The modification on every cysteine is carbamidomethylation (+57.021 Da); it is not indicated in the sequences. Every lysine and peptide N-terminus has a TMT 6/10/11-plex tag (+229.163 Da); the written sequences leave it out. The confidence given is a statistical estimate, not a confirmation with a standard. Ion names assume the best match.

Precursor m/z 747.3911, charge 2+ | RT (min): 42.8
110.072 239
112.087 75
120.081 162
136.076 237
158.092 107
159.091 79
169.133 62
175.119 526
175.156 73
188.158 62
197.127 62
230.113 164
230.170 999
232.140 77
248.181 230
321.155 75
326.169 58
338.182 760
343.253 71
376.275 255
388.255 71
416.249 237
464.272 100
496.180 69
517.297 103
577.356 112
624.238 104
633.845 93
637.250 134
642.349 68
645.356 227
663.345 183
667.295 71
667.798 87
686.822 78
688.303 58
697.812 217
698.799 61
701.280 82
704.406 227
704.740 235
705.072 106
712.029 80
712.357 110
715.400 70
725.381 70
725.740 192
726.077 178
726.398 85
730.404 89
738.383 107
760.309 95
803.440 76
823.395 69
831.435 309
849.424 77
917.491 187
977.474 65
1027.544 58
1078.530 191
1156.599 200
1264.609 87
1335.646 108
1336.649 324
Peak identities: y1 = 175.119, y2 = 338.182, y5 = 663.345, y6 = 849.424, y7 = 977.474, y8 = 1078.530, b1 = 416.249, b2 = 517.297, b3 = 645.356, b4 = 831.435, b7 = 1156.599, y1-NH3 = 158.092, y2-NH3 = 321.155, a1 = 388.255, a4 = 803.440, p-H2O^2+ = 738.383, internal PVE = 326.169, R-NH3 immonium = 112.087, Y immonium = 136.076, W immonium = 159.091, cleaved tag = 230.170
What it could be:
* WTQWPVEYR (99%)
Modifications: only the fixed ones
Monoisotopic mass: 1492.7666 Da
Precursor error: +0.7 ppm
Share of listed intensity explained: 48%
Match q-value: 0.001
Taxon: Oceanidesulfovibrio marinus
Termini: one end was not made by the enzyme
Order taken from the database: P5-E7

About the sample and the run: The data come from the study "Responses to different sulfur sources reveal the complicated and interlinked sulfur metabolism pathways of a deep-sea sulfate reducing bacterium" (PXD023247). Species: Oceanidesulfovibrio marinus. The peptides result from digestion with trypsin. Precursors were fragmented using HCD; instrument: Q Exactive Plus.